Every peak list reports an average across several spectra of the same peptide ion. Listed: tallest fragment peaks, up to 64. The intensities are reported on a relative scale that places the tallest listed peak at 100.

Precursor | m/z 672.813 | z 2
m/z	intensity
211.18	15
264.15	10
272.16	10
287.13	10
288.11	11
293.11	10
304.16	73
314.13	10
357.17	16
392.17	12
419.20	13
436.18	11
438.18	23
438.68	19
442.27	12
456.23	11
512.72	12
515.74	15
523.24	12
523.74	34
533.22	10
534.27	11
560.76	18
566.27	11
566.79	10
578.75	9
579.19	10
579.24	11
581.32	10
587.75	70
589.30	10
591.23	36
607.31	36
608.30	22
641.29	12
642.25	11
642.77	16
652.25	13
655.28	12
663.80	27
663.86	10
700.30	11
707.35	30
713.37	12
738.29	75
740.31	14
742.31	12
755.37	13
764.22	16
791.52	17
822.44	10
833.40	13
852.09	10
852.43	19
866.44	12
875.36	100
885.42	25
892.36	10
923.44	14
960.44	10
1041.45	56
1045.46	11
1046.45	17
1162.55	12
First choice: GIEGLHFDGDER 99%
Modifications: none
Calculated monoisotopic mass: 1343.6106 Da
Backbone bonds with an ion: 8 of 11
Residues whose order the peaks leave open: G1-I2, D8-G9, E11-R12
Peak assignments:
m/z 875.36: y7
m/z 738.29: y6
m/z 304.16: y2
m/z 587.75: y10^2
m/z 1041.45: b10
m/z 607.31: b6
m/z 591.23: y5
m/z 663.80: p-H2O^2
m/z 438.18: y7^2
m/z 608.30: b6+i
m/z 438.68: y7^2+i
m/z 357.17: b4
m/z 419.20: y3
m/z 523.24: y9^2
m/z 1045.46: y9
m/z 579.24: y10-NH3^2
m/z 272.16: a3
m/z 287.13: y2-NH3
m/z 589.30: b6-H2O
m/z 578.75: y10-H2O^2

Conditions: This sample is of Zea mays origin. Precursor fragmentation: CID.